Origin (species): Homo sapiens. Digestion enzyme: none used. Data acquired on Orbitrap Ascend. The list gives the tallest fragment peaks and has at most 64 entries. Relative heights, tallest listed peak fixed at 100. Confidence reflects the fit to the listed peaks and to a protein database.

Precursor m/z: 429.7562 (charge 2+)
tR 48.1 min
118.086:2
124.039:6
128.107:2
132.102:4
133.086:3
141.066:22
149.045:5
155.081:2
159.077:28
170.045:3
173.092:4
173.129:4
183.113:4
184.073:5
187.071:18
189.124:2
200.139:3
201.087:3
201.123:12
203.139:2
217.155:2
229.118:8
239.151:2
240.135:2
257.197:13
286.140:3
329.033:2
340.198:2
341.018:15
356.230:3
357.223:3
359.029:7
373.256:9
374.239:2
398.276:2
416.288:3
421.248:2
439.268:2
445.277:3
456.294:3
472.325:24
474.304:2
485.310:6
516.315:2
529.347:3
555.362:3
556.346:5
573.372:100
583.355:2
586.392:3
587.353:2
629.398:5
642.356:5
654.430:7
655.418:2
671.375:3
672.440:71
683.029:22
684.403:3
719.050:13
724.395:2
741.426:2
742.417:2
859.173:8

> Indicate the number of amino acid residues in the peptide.
8 amino acid residues.

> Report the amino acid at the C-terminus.
V, that is, valine.

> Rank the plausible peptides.
GEVTVRVV
P(correct): 99%
Not ruled out: none close

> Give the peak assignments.
118.09 -> y1, 159.08 -> a2, 173.13 -> VT-CO internal, 183.11 -> VT-H2O internal, 187.07 -> b2, 201.12 -> VT internal, 217.16 -> y2, 286.14 -> b3, 356.23 -> y3-NH3, 357.22 -> TVR internal, 373.26 -> y3, 456.29 -> VTVR internal, 472.33 -> y4, 555.36 -> y5-H2O, 556.35 -> y5-NH3, 573.37 -> y5, 642.36 -> b6, 654.43 -> y6-H2O, 655.42 -> y6-NH3, 672.44 -> y6, 724.40 -> b7-NH3, 741.43 -> b7
Likely also present: VEIAAKNL (2+, m/z 429.26): 132.10 -> y1, 229.12 -> b2, 374.24 -> y3, 445.28 -> y4, 516.32 -> y5, 629.40 -> y6